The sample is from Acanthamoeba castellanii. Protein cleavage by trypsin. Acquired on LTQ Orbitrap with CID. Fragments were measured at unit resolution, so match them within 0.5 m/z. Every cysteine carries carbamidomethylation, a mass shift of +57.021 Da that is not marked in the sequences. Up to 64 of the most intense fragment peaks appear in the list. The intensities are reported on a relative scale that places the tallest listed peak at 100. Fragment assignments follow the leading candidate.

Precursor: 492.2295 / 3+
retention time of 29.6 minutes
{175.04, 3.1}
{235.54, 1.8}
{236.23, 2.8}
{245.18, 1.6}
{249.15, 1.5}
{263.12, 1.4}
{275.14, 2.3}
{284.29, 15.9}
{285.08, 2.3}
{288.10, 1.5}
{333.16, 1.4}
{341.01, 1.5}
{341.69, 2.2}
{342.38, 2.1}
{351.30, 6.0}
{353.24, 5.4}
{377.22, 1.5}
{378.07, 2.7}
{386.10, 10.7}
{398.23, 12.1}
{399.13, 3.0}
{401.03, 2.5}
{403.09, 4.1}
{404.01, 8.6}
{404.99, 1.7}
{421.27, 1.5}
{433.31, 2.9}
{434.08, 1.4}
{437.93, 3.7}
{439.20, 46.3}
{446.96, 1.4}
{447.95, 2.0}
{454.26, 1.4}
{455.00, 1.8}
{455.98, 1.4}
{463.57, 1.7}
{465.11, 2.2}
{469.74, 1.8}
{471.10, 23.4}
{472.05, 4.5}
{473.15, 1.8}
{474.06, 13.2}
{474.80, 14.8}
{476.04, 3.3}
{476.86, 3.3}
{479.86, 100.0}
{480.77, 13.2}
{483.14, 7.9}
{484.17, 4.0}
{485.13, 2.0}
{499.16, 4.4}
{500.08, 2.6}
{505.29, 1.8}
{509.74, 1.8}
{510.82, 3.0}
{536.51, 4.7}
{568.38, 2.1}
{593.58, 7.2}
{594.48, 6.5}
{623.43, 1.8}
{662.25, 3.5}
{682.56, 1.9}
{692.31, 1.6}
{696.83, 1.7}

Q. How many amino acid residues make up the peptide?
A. It contains 12 residues.

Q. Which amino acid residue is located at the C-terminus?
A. Arginine, written R.

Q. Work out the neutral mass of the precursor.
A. M = (m/z − 1.00728) × 3 = 1473.667 Da.

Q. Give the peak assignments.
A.
y1 +R: 175.04
y5++: 284.29
y6++ +D: 341.69
y7++ +L: 398.23
y8++ +Y: 479.86
y9++ +I: 536.51
b3 +ECN: 404.01
b3-H2O: 386.10
b4-H2O: 499.16
b5-H2O: 662.25
y8-H2O++ or y8-NH3++: 471.10
b3 isotope: 404.99

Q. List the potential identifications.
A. ECNIYLDPHSAR, high, 99%

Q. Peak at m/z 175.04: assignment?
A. That's y1 at m/z 175.04, in other words the last residue (R), charge 1+.